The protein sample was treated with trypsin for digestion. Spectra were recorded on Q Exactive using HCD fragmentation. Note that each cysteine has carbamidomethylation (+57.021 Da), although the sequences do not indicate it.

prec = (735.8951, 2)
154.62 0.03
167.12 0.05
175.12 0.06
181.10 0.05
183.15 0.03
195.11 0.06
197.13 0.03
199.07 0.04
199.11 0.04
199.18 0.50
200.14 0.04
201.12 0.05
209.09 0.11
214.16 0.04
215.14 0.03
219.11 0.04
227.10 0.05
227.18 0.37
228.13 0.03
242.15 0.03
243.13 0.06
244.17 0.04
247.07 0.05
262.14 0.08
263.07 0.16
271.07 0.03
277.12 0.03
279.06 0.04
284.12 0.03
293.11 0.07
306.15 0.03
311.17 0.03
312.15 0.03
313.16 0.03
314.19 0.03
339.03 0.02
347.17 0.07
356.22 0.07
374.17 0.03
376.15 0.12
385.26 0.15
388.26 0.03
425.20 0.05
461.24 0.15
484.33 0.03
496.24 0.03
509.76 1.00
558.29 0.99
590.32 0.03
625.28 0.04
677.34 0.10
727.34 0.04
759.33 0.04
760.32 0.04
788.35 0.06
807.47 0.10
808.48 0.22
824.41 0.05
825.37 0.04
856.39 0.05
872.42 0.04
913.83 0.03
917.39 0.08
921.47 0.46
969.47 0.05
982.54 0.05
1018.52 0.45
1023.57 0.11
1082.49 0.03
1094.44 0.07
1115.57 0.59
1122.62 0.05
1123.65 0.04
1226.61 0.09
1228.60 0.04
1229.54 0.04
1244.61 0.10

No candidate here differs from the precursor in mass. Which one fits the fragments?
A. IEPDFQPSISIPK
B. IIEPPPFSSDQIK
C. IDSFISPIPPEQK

B
b and y ion matches: 2 for A, 13 for B and 0 for C.

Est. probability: 99%
Peak identities: 167.12: int(PP-CO) | 195.11: int(PP) | 199.11: int(EP-CO) | 199.18: a2 | 209.09: int(EP-H2O) | 214.16: int(QI-CO) | 215.14: int(IE-CO) | 227.10: int(EP) | 227.18: b2 | 242.15: int(QI) | 243.13: int(IE) | 356.22: b3 | 388.26: y3 | 461.24: y8++ | 509.76: y9++ | 558.29: y10++ | 590.32: y5 | 677.34: y6 | 824.41: y7 | 921.47: y8 | 1018.52: y9 | 1115.57: y10 | 1226.61: y11-H2O | 1244.61: y11